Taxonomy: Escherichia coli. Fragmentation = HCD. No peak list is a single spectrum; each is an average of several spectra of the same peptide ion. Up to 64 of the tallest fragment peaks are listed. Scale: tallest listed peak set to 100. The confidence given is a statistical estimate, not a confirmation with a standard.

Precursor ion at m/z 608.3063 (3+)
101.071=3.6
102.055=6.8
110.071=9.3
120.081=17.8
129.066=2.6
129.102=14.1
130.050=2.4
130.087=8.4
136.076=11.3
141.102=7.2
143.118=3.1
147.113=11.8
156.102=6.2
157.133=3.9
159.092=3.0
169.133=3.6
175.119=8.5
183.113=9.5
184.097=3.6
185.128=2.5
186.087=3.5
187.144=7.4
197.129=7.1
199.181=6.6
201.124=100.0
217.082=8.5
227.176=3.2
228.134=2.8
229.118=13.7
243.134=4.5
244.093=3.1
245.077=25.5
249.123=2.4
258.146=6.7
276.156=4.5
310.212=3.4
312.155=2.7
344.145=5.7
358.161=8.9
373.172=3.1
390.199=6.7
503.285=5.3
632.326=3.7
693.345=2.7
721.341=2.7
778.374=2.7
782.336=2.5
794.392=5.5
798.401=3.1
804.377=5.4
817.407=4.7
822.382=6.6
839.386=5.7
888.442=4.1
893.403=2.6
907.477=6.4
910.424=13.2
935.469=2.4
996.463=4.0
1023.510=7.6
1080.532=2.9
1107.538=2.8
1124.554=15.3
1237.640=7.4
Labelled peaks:
y1 +K 147.113
y2 +E 276.156
y3 +N 390.199
y4 +L 503.285
y5 +E 632.326
y7 +GQ 817.407
y8 +A 888.442
b2 +DL 229.118
b3 +D 344.145
b6 +E[Cation:Na]II 721.341
b7 +T 822.382
b8 +I 935.469
y1-H2O 129.102
y1-NH3 130.087
y2-H2O 258.146
y3-NH3 373.172
b7-H2O 804.377
a2 201.124
a6 693.345
a7 794.392
a8 907.477
internal AG 129.066
internal IA-CO 157.133
internal IA 185.128
internal GQ 186.087
internal II-CO 199.181
internal II 227.176
internal LN 228.134
internal EL 243.134
internal NE 244.093
Q immonium 101.071
E immonium 102.055
Assignment: DLDEIITIAGQELNEK plus a sodium ion in place of a proton (+21.982 Da), site not determined (99%)
From protein: Pantothenate synthetase (panC, P31663)
Protein positions: 221-236
Protein's organism: Escherichia coli